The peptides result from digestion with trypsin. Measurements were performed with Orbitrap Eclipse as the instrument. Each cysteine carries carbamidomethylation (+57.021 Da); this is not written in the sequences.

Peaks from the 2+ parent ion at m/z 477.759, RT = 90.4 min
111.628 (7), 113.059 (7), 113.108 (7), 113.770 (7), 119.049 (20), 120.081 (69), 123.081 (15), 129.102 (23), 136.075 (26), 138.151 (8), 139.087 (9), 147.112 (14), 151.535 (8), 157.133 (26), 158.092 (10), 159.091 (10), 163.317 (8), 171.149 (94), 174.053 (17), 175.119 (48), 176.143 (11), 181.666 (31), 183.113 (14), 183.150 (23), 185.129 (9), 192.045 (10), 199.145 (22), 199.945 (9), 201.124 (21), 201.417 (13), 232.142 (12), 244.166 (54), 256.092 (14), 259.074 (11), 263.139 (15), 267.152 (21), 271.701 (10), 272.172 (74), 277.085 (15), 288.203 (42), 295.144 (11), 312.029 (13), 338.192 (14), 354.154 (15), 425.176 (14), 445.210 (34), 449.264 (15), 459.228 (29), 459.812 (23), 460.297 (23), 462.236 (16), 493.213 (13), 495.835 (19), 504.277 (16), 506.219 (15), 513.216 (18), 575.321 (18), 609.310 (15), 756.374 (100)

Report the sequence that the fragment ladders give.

The precursor ion at m/z 477.759 carries charge 2+, so its neutral mass is 953.503 Da.

Stepping through the y ions from the C-terminus, beginning from water plus a proton (19.018):
y1 147.112: +128.094 = K
y2 244.166: +97.054 = P
y(n) 462.236: +218.070 = tentatively A + M(+15.99), or M + S, order unknown
y(n) 609.310: +147.074 = F
y(n) 756.374: +147.064 = F
Spacing between the final y ion and MH+: 198.14 = a gap consistent with V + V

Together the steps give (198.14 Da)FF(218.070 Da)PK, with each open stretch written as its mass.

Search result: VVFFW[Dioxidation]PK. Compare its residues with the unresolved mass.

VV weighs 198.137, for the gap of 198.14.
W[Dioxidation] weighs 218.069, for the gap of 218.070.
The whole peptide comes to 953.501 Da, against 953.503 measured.

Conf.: strong, 90%
Peak identities: 756.374 is y5, 171.149 is a2, 120.081 is immonium F, 244.166 is y2, 445.210 is y3-NH3, 129.102 is y1-H2O, 199.145 is b2, 513.216 is internal FFW[Dioxidation], 462.236 is y3, 609.310 is y4, 147.112 is y1, 159.091 is immonium W